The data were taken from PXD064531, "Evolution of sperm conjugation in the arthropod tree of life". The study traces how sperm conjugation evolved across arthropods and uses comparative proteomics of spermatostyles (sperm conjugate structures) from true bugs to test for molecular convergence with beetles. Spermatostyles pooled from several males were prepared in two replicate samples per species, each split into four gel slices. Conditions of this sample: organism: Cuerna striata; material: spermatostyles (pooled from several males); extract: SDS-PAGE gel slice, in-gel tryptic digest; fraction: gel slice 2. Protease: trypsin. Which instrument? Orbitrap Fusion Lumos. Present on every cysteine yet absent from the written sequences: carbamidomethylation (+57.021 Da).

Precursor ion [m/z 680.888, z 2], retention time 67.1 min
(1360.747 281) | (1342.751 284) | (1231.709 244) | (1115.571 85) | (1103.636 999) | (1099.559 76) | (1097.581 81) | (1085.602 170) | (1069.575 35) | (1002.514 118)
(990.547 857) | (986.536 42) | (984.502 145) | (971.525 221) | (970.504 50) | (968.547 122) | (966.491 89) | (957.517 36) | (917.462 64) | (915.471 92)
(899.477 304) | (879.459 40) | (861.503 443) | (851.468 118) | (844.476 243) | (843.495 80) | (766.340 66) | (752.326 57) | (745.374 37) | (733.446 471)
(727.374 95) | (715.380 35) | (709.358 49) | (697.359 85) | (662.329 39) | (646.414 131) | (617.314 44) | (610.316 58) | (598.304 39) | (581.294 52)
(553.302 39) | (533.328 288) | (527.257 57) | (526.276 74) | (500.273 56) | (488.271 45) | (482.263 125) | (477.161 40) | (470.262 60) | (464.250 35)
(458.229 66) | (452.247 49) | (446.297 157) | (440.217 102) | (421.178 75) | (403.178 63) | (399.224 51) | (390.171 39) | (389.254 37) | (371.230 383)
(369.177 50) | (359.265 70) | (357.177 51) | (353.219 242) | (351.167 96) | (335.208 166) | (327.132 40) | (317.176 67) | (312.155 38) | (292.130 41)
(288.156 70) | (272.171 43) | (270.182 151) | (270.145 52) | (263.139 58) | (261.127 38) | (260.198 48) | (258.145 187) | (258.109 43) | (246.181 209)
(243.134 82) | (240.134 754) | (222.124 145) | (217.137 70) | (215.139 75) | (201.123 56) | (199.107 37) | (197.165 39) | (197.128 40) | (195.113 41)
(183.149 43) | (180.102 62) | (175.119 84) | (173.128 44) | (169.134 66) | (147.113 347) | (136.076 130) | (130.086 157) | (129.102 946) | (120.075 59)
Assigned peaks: 129.102 = y1-H2O, 130.086 = y1-NH3, 147.113 = y1, 173.128 = SL-CO internal, 201.123 = SL internal, 215.139 = LE-CO internal, 240.134 = b2-H2O, 243.134 = LE internal, 246.181 = y2, 258.109 = EQ internal, 258.145 = b2, 270.145 = SLS-H2O internal, 288.156 = SLS internal, 353.219 = b3-H2O, 359.265 = y3, 371.230 = b3, 446.297 = y4, 482.263 = b4-H2O, 500.273 = b4, 533.328 = y5, 610.316 = b5-H2O, 646.414 = y6, 697.359 = b6-H2O, 733.446 = y7, 843.495 = y8-H2O, 844.476 = y8-NH3, 861.503 = y8, 915.471 = b8, 984.502 = b9-H2O, 990.547 = y9, 1002.514 = b9, 1097.581 = b10-H2O, 1103.636 = y10
Peptide call: EKLEQSLSSLVK 99%
Modified residues: none
Formula: C59H105N15O21
Backbone bonds with an ion: 10 of 11
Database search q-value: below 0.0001
Measured neutral mass: 1359.761 Da
Order not fixed by the main ion series: E1-K2